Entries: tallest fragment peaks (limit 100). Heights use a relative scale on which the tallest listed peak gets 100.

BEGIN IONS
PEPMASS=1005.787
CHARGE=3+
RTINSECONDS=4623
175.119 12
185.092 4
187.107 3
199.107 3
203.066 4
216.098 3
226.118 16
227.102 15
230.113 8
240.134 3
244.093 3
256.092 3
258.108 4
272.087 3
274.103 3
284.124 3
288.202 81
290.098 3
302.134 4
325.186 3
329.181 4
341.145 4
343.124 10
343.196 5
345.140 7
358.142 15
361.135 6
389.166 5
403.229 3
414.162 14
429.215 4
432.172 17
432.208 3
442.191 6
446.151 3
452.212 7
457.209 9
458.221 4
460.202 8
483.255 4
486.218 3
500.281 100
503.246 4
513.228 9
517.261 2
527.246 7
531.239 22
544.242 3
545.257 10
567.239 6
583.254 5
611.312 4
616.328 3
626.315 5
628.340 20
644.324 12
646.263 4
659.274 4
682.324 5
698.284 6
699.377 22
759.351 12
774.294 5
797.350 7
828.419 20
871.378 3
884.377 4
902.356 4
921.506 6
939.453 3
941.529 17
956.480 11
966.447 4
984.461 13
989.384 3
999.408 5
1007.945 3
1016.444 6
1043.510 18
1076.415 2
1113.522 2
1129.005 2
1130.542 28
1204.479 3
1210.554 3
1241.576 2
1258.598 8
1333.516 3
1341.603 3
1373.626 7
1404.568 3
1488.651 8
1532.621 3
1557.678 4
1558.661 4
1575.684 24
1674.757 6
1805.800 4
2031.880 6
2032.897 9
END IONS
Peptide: VSDSAAIDPQPEMVSDDQSSQEAQPDLR
How sure: 0.99
Other contenders: none close
Modifications: none
Share of listed intensity explained: 82%
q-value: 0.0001
Order not fixed by the main ion series: V1-S2, P9-Q10, P11-E12
Marked peaks:
175.119 y1
288.202 y2
403.229 y3
500.281 y4
628.340 y5
699.377 y6
828.419 y7
956.480 y8
1043.510 y9
1130.542 y10
1258.598 y11
1373.626 y12
1488.651 y13
1575.684 y14
1674.757 y15
1805.800 y16
2031.880 y18
1016.444 y18^2
1129.005 y20^2
187.107 b2
302.134 b3
389.166 b4
460.202 b5
531.239 b6
644.324 b7
759.351 b8
984.461 b10
1210.554 b12
1341.603 b13
483.255 y4-17
611.312 y5-17
939.453 y8-17
1113.522 y10-17
1241.576 y11-17
1557.678 y14-18
1558.661 y14-17
284.124 b3-18
442.191 b5-18
513.228 b6-18
626.315 b7-18
966.447 b10-18
432.208 a5
503.246 a6
616.328 a7
199.107 internal-PE-28
203.066 internal-SD
216.098 internal-QS
226.118 internal-PQ
227.102 internal-PE
230.113 internal-SAA
244.093 internal-DQ
256.092 internal-DSA-18
258.108 internal-QE
272.087 internal-SDS-18
274.103 internal-DSA
290.098 internal-SDS
341.145 internal-DPQ
343.196 internal-SAAI
345.140 internal-SQE
358.142 internal-PEM
361.135 internal-SDSA
432.172 internal-SSQE
446.151 internal-SDDQ
452.212 internal-PQPE
457.209 internal-PEMV
544.242 internal-PEMVS
583.254 internal-PQPEM
682.324 internal-PQPEMV
2032.897 y18 13C

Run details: Source organism: Marchantia polymorpha. Enzymatic digestion was performed using trypsin. The instrument in this experiment was Orbitrap Exploris 480; ions were fragmented by HCD.